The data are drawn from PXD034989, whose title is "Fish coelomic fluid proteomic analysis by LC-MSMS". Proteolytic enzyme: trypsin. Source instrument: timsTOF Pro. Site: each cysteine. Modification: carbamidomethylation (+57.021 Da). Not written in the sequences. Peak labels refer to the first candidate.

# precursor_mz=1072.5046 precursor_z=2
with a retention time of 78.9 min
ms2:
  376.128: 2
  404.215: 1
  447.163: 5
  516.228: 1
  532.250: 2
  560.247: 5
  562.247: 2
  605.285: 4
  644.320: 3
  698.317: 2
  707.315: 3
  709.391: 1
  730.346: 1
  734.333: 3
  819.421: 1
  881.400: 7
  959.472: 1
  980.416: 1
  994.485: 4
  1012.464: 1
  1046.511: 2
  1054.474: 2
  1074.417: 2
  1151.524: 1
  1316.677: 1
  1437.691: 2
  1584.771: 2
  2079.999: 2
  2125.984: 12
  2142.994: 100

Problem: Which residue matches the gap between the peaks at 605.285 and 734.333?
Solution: The gap equals 129.048 and corresponds to glutamate (E), which has a residue mass of 129.043.

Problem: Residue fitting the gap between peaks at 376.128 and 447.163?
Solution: A gap of 71.035 fits alanine (A), residue mass 71.037.

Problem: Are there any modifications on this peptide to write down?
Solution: Yes. Reportable: oxidation on M3.

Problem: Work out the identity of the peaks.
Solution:
y3 +QEK: 404.22
y5 +SN: 605.29
y6 +E: 734.33
y7 +F: 881.40
y8 +L: 994.49
y13: 1437.69
y14 +F: 1584.77
b3 +NNM[Oxidation]: 376.13
b4 +A: 447.16
b5 +I: 560.25
b6 +F: 707.32
b9 +SDA: 980.42

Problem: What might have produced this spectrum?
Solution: NNM[Oxidation]AIFSDAGLLFESNQEK
Chance of being right: 99%

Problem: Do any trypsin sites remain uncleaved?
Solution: No.